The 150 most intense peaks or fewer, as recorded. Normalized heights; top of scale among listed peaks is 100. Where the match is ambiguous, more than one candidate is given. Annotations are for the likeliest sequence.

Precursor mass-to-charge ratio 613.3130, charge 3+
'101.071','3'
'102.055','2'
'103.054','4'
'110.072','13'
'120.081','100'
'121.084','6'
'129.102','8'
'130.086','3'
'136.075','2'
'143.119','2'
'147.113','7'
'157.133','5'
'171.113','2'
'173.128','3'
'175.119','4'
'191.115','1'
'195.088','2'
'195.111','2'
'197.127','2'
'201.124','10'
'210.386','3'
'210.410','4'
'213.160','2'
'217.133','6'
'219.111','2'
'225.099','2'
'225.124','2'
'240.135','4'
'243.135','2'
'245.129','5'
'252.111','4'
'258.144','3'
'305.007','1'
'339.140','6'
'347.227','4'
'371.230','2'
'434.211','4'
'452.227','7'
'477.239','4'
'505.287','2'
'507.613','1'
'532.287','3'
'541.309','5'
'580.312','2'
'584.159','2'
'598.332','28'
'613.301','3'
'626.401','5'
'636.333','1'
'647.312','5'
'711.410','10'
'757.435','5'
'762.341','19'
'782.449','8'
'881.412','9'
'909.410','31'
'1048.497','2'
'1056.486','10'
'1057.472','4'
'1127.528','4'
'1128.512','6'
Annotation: 101.071 Imm-Q; 110.072 Imm-H; 120.081 Imm-F; 121.084 Imm-F+i; 129.102 y1-18; 130.086 y1-17; 143.119 internal IG-28; 147.113 y1; 171.113 internal IG; 173.128 internal SL-28; 195.088 internal GH; 197.127 a2; 201.124 internal SL; 219.111 internal FA; 225.099 internal HS; 225.124 b2; 252.111 internal GGH; 339.140 internal GGHS; 347.227 y3; 532.287 b5; 541.309 y5; 580.312 y6-18; 598.332 y6; 647.312 b6; 711.410 y7; 762.341 b7; 782.449 y8; 881.412 a8; 909.410 b8; 1056.486 b9; 1127.528 b10
Likeliest peptide: (-17.03)-QIGIHDDFFALGGHSLK (near certain)
PTMs: cyclisation to pyroglutamate on the N-terminus
Calculated monoisotopic mass: 1836.9159 Da
Mass error: +0.7 ppm
Cleavages seen: 11 of 16
Organism: Bacillus subtilis
Precursor neutral mass: 1836.917 Da

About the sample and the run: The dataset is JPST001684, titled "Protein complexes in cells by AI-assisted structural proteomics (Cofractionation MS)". Source organism: Bacillus subtilis subsp. subtilis str. 168. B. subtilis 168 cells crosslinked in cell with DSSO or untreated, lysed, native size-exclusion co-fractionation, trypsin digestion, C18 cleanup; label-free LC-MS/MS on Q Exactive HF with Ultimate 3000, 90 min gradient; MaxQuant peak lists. The sample: strain: 168. Cleaved with trypsin.